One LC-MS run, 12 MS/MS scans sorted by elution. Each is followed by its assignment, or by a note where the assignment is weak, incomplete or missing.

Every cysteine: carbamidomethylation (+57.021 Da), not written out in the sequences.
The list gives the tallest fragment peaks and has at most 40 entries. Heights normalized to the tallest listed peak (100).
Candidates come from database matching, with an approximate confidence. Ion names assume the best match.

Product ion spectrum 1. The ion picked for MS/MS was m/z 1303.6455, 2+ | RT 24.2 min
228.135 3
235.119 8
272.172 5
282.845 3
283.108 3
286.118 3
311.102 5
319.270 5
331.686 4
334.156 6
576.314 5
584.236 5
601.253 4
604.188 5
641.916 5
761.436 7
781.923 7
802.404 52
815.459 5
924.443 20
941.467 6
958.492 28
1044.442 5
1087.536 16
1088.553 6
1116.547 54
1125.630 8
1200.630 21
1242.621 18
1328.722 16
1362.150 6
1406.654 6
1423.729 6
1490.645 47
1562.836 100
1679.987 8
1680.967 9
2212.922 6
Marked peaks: 576.314 is y5; 802.404 is y7 +PE; 958.492 is y9 +GV; 1087.536 is y10 +E; 1200.630 is y11 +I; 1328.722 is y12 +K; 1562.836 is y14 +PH; 781.923 is y14^2+; 286.118 is b3 +NNG; 601.253 is b6 +SEV; 1044.442 is b10; 1406.654 is b13 +PHK; 1116.547 is b21^2+; 941.467 is y9-17; 584.236 is b6-17; 228.135 is internal-VQ; 235.119 is internal-PH
Best candidate: NNGSEVQSLDPHKIEGVPESNISR [0.90]

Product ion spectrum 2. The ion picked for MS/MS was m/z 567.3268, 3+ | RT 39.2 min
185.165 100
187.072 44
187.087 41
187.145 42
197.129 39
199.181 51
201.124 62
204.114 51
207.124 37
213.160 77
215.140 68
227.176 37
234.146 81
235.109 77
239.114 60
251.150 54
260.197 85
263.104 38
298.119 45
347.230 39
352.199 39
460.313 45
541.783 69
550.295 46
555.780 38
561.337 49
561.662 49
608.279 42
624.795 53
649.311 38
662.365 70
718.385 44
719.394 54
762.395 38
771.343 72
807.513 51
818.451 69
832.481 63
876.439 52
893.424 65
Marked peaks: 234.146 is y2 +SK; 347.230 is y3 +L; 460.313 is y4 +I; 807.513 is y7 +PHI; 298.119 is b2-17; 649.311 is b5-17; 762.395 is b6-17; 876.439 is b7-17; 555.780 is b9-17^2+; 561.662 is parent-17^3+; 352.199 is internal-THL
Best candidate: WQTHLINPHIILSK [0.90]

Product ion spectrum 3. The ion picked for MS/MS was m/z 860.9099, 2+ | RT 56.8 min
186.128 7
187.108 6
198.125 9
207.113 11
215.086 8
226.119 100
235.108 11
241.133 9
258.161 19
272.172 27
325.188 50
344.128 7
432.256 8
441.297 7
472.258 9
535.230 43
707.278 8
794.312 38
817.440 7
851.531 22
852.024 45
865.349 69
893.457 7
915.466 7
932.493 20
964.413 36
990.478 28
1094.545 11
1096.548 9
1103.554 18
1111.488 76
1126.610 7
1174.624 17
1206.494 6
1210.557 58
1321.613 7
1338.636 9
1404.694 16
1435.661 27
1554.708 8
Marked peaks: 535.230 is y4; 707.278 is y6 +GD; 794.312 is y7 +S; 865.349 is y8 +A; 964.413 is y9 +V; 1111.488 is y10 +F; 1210.557 is y11 +V; 1435.661 is y13 +PQ; 258.161 is a2; 198.125 is internal-PQ-28; 226.119 is internal-PQ; 325.188 is internal-VPQ; 472.258 is internal-PQVF
Best candidate: WVPQVFVASGDCAER [0.99]

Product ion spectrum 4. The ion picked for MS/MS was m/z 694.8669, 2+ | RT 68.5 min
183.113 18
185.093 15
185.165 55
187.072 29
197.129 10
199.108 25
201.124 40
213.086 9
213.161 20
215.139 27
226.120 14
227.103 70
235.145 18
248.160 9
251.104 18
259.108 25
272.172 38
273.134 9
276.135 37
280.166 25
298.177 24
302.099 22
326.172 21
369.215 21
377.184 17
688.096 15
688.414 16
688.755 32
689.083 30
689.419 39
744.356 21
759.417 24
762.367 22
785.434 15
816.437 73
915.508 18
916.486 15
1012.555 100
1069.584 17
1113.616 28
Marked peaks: 759.417 is y6; 816.437 is y7 +G; 915.508 is y8 +V; 1012.555 is y9 +P; 1113.616 is y10 +T; 276.135 is b2 +FQ; 377.184 is b3 +T; 259.108 is b2-17; 280.166 is internal-TPV-18; 298.177 is internal-TPV
Best candidate: FQTPVGPWSLTR [0.90]

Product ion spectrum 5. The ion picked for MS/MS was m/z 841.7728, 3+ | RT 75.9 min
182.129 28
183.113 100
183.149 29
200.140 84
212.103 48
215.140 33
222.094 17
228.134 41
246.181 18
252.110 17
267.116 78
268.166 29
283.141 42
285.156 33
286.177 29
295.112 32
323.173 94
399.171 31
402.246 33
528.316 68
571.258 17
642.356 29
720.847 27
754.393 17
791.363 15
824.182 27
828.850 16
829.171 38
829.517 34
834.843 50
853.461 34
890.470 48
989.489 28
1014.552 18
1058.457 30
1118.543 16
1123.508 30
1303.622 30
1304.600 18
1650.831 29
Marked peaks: 246.181 is y2 +VK; 528.316 is y5 +PNA; 642.356 is y6 +N; 989.489 is y9 +EAF; 1118.543 is y10 +E; 1303.622 is y12 +NA; 399.171 is b4; 571.258 is b6 +AT; 183.113 is a2; 268.166 is internal-AVP; 283.141 is internal-PNA; 285.156 is internal-NAV; 286.177 is internal-ATL
Best candidate: [Gln->pyro-Glu]-QVGMATLAVPIRNAEEAFNPNAVK [0.90]

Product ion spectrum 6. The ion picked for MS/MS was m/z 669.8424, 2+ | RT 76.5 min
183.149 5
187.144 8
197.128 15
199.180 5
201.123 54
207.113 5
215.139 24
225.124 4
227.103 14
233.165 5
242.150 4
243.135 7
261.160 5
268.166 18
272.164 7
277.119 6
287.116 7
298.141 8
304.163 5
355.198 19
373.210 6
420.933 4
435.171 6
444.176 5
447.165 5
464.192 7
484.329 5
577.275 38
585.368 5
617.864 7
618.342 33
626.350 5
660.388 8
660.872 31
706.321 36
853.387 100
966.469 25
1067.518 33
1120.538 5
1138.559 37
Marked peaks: 304.163 is y2 +ER; 464.192 is y3 +C; 577.275 is y4 +L; 706.321 is y5 +E; 853.387 is y6 +F; 966.469 is y7 +L; 1067.518 is y8 +T; 1138.559 is y9 +A; 201.123 is b2 +SI; 272.164 is b3 +A; 373.210 is b4 +T; 447.165 is y3-17; 1120.538 is y9-18; 355.198 is b4-18; 187.144 is internal-TL-28; 197.128 is internal-TL-18; 215.139 is internal-TL; 225.124 is internal-EL-18; 233.165 is internal-LF-28; 243.135 is internal-EL; 261.160 is internal-LF; 277.119 is internal-FE
Best candidate: SIATLFELCER [0.99]

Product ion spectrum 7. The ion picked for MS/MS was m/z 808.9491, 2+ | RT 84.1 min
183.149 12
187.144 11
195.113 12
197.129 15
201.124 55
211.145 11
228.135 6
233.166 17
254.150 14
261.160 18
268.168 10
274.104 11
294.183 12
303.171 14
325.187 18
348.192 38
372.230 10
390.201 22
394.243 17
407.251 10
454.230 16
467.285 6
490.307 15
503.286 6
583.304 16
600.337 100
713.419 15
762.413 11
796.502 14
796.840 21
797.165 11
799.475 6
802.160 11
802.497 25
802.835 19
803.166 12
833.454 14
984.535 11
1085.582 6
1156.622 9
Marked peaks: 390.201 is y3 +NEK; 503.286 is y4 +L; 600.337 is y5 +P; 713.419 is y6 +L; 984.535 is y9 +GDV; 1085.582 is y10 +T; 1156.622 is y11 +A; 201.124 is b2 +SL; 348.192 is b3 +F; 583.304 is y5-17; 183.149 is internal-LP-28; 211.145 is internal-LP; 228.135 is internal-LN; 233.166 is internal-LF-28; 261.160 is internal-LF; 274.104 is internal-TGD; 325.187 is internal-PLN; 454.230 is internal-PLNE
Best candidate: SLFLATGDVLPLNEK [0.99]

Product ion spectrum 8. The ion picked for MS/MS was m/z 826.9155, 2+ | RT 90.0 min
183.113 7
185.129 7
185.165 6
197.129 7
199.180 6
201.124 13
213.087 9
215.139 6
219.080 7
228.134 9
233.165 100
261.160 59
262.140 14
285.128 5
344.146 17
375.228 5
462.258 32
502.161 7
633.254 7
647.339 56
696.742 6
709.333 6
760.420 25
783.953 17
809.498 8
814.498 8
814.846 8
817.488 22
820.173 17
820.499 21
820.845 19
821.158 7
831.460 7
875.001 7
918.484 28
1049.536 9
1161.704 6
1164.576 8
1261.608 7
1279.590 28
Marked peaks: 262.140 is y2 +DK; 375.228 is y3 +L; 462.258 is y4 +S; 647.339 is y6 +GQ; 760.420 is y7 +I; 831.460 is y8 +A; 918.484 is y9 +S; 1049.536 is y10 +M; 1164.576 is y11 +D; 1279.590 is y12 +D; 261.160 is b2 +LF; 233.165 is a2; 183.113 is internal-SL-18; 185.129 is internal-AI; 201.124 is internal-SL; 219.080 is internal-MS; 344.146 is internal-IDD
Best candidate: LFIDDMSAIGQSLDK [0.99]

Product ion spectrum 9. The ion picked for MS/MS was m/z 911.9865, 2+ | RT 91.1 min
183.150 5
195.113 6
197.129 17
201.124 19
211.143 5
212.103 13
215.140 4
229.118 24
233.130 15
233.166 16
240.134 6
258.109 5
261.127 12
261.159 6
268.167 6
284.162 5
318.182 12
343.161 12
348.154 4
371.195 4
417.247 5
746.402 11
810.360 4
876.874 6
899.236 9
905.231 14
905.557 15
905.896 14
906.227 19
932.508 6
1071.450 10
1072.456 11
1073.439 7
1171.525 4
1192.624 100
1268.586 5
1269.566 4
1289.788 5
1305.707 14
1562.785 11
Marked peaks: 417.247 is y3 +IER; 746.402 is y6 +TVE; 932.508 is y8 +SV; 1192.624 is y10 +PY; 1305.707 is y11 +L; 261.159 is b2 +FL; 318.182 is b3 +G; 233.166 is a2; 258.109 is internal-GAE; 348.154 is internal-PYS; 371.195 is internal-LGAE
Best candidate: FLGAELPYSVTVEIER [0.90]

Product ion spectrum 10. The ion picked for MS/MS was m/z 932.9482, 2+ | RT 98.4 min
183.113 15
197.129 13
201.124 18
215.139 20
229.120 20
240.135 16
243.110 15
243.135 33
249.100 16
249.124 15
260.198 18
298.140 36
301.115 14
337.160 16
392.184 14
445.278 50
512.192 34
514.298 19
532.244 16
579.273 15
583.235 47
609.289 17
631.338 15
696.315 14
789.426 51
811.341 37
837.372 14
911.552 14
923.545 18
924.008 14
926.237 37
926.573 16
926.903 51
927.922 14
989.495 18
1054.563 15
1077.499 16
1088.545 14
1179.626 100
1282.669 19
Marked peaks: 260.198 is y2 +LK; 445.278 is y4 +GQ; 631.338 is y6 +AD; 1054.563 is y9 +YLF; 1282.669 is y11 +LD; 512.192 is b4; 583.235 is b5 +A; 696.315 is b6 +L; 811.341 is b7 +D; 301.115 is internal-DGQ; 337.160 is internal-QHA; 392.184 is internal-LDY
Best candidate: DMQHALDYLFADGQLK [0.90]

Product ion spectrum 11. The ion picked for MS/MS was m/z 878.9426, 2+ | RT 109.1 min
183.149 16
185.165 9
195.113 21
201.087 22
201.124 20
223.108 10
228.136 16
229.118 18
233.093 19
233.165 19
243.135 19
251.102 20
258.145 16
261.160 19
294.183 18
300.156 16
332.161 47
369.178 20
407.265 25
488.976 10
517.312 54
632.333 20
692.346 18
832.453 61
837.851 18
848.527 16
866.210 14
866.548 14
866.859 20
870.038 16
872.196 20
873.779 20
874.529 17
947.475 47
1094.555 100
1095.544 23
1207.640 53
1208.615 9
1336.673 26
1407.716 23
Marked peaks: 517.312 is y4; 632.333 is y5 +D; 832.453 is y7 +SI; 947.475 is y8 +D; 1094.555 is y9 +F; 1207.640 is y10 +I; 1336.673 is y11 +E; 1407.716 is y12 +A; 251.102 is b2 +YS; 233.093 is b2-18; 332.161 is b3-18; 223.108 is a2; 201.087 is internal-AE; 201.124 is internal-SI; 229.118 is internal-ID; 233.165 is internal-IF-28; 243.135 is internal-EI; 258.145 is internal-SVA; 261.160 is internal-IF; 300.156 is internal-VAE
Best candidate: YSVAEIFDSIDLTQR [0.99]

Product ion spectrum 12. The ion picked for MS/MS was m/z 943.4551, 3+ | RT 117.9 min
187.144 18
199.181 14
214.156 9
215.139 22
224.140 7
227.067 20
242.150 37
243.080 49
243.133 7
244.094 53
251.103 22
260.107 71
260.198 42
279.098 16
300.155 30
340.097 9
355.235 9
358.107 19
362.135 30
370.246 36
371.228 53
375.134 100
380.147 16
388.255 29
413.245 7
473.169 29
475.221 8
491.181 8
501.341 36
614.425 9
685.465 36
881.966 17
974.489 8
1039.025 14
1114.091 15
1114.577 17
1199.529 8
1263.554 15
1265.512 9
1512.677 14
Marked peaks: 260.198 is y2 +LK; 388.255 is y3 +Q; 501.341 is y4 +I; 614.425 is y5 +L; 685.465 is y6 +A; 1039.025 is y18^2+; 260.107 is b2 +MQ; 375.134 is b3 +D; 370.246 is y3-18; 371.228 is y3-17; 243.080 is b2-17; 358.107 is b3-17; 187.144 is internal-TL-28; 214.156 is internal-IQ-28; 215.139 is internal-TL; 242.150 is internal-IQ; 243.133 is internal-LE; 244.094 is internal-QD; 251.103 is internal-DY-28; 279.098 is internal-DY; 300.155 is internal-LDA; 355.235 is internal-LIQ; 362.135 is internal-DYT-18; 380.147 is internal-DYT
Best candidate: MQDYTLEADEGRDMM[Oxidation]LLDALIQLK [0.60]; or MQDYTLEADEGRDM[Oxidation]MLLDALIQLK [0.30]
The fragments leave the site open.

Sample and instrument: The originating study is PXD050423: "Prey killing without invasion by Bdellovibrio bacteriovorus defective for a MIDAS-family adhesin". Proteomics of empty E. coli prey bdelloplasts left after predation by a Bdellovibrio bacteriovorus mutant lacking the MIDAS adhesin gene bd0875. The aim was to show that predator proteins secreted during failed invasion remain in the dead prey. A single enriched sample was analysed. Sample conditions: organism: Escherichia coli prey with Bdellovibrio bacteriovorus predator; strain: B. bacteriovorus HD100 Δbd0875 on E. coli S17-1; material: empty bdelloplasts enriched by Percoll gradient; genotype: predator deletion of bd0875 (MIDAS adhesin). The proteins had been digested by trypsin. Mass spectrometer: Q Exactive. Fragmentation method: HCD.